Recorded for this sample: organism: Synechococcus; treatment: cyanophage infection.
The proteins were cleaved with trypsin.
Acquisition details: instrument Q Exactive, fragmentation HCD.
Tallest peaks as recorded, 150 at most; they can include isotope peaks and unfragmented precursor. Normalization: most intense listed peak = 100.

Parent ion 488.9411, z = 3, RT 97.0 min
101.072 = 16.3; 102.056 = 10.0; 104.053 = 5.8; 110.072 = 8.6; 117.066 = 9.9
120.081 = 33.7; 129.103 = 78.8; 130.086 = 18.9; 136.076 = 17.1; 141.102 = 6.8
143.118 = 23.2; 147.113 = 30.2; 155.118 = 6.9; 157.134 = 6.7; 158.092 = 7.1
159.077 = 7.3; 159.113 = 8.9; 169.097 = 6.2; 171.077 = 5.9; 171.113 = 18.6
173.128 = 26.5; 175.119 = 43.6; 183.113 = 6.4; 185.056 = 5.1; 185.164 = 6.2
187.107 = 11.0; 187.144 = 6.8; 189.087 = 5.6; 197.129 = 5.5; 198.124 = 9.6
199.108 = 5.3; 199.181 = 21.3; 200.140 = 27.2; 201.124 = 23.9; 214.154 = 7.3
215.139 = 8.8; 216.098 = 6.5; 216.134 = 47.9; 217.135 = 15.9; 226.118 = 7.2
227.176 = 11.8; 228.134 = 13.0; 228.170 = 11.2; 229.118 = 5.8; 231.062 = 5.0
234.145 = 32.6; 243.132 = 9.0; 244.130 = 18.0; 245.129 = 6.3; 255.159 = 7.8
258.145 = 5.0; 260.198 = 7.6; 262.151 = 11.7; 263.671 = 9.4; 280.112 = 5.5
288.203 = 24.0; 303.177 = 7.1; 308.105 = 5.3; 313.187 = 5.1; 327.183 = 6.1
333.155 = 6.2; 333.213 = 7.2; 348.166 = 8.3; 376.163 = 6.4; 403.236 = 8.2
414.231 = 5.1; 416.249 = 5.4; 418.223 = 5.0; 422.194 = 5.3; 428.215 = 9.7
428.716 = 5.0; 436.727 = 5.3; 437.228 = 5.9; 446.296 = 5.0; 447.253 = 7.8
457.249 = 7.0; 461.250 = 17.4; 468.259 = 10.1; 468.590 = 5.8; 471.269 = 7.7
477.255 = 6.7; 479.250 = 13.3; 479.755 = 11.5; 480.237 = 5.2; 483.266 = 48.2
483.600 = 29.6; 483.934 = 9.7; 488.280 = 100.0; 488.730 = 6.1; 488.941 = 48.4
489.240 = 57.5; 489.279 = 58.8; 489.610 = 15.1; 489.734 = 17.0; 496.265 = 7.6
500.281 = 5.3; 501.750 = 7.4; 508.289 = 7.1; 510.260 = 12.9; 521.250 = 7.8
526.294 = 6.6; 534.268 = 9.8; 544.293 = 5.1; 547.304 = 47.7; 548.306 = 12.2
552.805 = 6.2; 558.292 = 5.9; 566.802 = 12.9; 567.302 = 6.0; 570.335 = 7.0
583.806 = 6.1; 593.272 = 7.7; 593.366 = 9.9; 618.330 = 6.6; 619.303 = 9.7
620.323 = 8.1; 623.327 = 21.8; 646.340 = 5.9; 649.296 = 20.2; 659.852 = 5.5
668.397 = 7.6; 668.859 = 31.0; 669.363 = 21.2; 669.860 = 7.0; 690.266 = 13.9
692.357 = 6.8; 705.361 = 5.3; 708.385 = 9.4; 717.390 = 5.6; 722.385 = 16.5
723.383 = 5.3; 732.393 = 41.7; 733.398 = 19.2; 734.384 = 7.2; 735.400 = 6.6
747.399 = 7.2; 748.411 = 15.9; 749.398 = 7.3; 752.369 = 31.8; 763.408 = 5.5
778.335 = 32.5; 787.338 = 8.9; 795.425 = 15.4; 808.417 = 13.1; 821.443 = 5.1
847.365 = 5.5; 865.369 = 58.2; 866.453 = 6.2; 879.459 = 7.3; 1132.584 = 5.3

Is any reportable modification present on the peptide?
Yes, this peptide carries carbamidomethylation on K5.

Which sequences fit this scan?
KGIDK[+57.0215]ASDFLVSK
Match probability: 0.85
Other candidates: none close

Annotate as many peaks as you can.
y1-H2O at 129.103, precursor^3 isotope at 489.279, precursor^3 at 488.941, precursor-NH3^3 at 483.266, y2-H2O at 216.134, imm(F) at 120.081, y2 at 234.145, y12^2 at 668.859, y1 at 147.113, precursor-NH3^3 isotope at 483.600, y12^2 isotope at 669.363, y1-NH3 at 130.086, y2-H2O isotope at 217.135, y7 at 795.425, precursor^3 2nd isotope at 489.610, b9^2 at 510.260, b10^2 at 566.802, y5 at 593.366, precursor-NH3^3 2nd isotope at 483.934, b8-NH3^2 at 428.215, y6 at 708.385, y4-NH3^2 at 215.139, b9-NH3^2 at 501.750, y3 at 333.213, y12^2 2nd isotope at 669.860, b3-H2O^2 at 141.102, y9^2 at 526.294, y8 at 866.453, b2-NH3 at 169.097, y10^2 at 583.806, b6-NH3^2 at 327.183, b10^2 isotope at 567.302, b8^2 isotope at 437.228, b10-NH3^2 at 558.292, b12^2 at 659.852, b4-NH3^2 at 199.108, b8^2 at 436.727, b4 at 414.231, y4 at 446.296, b8-NH3^2 isotope at 428.716

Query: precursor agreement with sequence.
Expected m/z 488.9401; deviation +2.1 ppm.

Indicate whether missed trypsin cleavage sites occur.
Yes; the enzyme missed 1, after K1.

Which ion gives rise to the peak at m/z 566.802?
At m/z 566.802 the ion is b10^2, which denotes the first 10 residues (KGIDKASDFL), charge 2+.